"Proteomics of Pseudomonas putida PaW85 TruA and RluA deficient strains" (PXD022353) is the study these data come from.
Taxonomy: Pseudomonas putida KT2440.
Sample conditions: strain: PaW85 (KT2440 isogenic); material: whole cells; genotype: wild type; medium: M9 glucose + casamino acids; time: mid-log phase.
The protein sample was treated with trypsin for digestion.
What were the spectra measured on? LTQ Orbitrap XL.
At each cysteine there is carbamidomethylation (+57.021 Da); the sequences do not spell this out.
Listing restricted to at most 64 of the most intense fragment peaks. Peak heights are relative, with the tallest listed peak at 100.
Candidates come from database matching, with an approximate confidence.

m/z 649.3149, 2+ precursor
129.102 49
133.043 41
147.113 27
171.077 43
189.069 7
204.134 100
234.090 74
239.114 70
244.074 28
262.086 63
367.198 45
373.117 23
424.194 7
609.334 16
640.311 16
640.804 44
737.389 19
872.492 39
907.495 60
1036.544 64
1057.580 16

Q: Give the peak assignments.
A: 147.113 y(1), 204.134 y(2), 367.198 y(3), 609.334 y(5), 737.389 y(6), 907.495 y(8), 1036.544 y(9), 262.086 b(2), 129.102 y(1)-H2O, 244.074 b(2)-H2O, 373.117 b(3)-H2O, 133.043 a(1), 234.090 a(2), 640.311 p-H2O++, 640.804 p-NH3++

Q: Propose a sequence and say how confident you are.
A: CTEGLQNKYGK
Confidence in the match: 99%